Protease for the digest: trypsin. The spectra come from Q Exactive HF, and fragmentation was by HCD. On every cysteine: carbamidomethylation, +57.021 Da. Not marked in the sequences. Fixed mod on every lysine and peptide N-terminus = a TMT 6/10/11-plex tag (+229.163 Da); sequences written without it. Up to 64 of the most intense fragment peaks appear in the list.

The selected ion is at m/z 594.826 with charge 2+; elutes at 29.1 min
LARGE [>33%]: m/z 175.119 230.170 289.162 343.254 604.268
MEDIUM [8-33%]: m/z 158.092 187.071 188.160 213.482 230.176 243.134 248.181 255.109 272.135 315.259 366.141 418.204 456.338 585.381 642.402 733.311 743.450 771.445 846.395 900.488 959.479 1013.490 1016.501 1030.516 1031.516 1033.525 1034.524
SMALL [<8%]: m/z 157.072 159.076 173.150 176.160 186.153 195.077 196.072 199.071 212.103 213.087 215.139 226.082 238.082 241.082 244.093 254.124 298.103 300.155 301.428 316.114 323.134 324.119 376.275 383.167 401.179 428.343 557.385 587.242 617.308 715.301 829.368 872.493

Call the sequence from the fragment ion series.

Precursor record: m/z 594.826 | charge 2+ | neutral mass 1187.637 Da.

y ions, from the C-terminus, starting at water plus a proton (19.018):
y1 175.119: +156.101 = R
y2 289.162: +114.043 = N
y3 418.204: +129.042 = E
y? 604.268: +186.064 = a gap (could be W, or A + D, or E + G, in either order)
y? 733.311: +129.043 = E
y? 846.395: +113.084 = L/I
Last y ion to MH+: 342.25 = L/I with the terminal +229.16

b ladder as read from the N-terminus, with a proton (1.007) as the base:
b1 343.254: +342.247 = L/I with the terminal +229.16
b2 456.338: +113.084 = L/I
b3 585.381: +129.043 = E
b4 642.402: +57.021 = G
b5 771.445: +129.043 = E
b6 900.488: +129.043 = E
Delta mass, final b ion to full peptide (MH+ minus water): 270.15 = a gap (could be N + R, in either order)

LLEGEENR is the matched peptide, and its calculated mass is 1187.635 Da. Caveat: nothing in these steps tells L from I.

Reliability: very strong
Fragment assignments:
mz,ion
230.170,intact tag
289.162,y2
175.119,y1
343.254,b1
604.268,y5
272.135,y2-NH3
456.338,b2
771.445,b5
315.259,a1
585.381,b3
642.402,b4
846.395,y7
158.092,y1-NH3
743.450,a5
418.204,y3
900.488,b6
243.134,LE internal
733.311,y6
187.071,EG internal
298.103,EGE-H2O internal
316.114,EGE internal
428.343,a2
557.385,a3
587.242,y5-NH3
872.493,a6
300.155,LEG internal
226.082,EN-H2O internal
401.179,y3-NH3
215.139,LE-CO internal
715.301,y6-H2O
244.093,EN internal
159.076,EG-CO internal
829.368,y7-NH3